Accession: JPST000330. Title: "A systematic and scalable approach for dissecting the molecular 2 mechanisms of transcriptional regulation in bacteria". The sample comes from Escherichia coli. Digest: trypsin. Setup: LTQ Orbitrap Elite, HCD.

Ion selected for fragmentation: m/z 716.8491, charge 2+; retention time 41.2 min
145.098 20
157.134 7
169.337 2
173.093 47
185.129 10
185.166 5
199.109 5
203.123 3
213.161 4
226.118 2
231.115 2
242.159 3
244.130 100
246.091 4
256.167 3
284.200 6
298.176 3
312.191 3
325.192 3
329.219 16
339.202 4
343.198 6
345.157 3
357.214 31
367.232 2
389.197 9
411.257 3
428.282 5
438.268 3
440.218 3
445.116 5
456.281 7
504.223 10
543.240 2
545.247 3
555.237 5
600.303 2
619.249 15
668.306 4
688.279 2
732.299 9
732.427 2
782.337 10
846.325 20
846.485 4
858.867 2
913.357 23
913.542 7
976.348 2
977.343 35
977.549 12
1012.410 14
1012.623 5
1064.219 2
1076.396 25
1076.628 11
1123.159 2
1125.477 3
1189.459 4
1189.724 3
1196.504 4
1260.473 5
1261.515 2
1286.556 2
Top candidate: TAALVMNIDDM[Oxidation]SK[Label:13C(6)15N(2)] - 99%
Modified residues: oxidation on M11 and a heavy SILAC label on K13
Molecular formula: C52[13C]6H101N13[15N]2O22S2
Intensity explained: 57%
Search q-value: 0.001
Protein: UDP-3-O-(3-hydroxymyristoyl)glucosamine N-acyltransferase (lpxD, P65323)
Organism: Escherichia coli
Precursor neutral mass: 1431.684 Da
Peak annotations:
b3	244.130
b2	173.093
b4	357.214
a2	145.098
a4	329.219
y5	619.249
y4	504.223
internal AL	185.129
y3	389.197
b5	456.281
internal AL-CO	157.134
internal ALV	284.200
internal LV-CO	185.166
a5	428.282
b4-H2O	339.202
internal LV	213.161
internal MN	246.091
b5-H2O	438.268
y4-CH4SO	440.218
y3-CH4SO	325.192
y2	242.159
internal VMN	345.157
internal VM-CO	203.123
internal AAL	256.167
internal VM	231.115
b3-H2O	226.118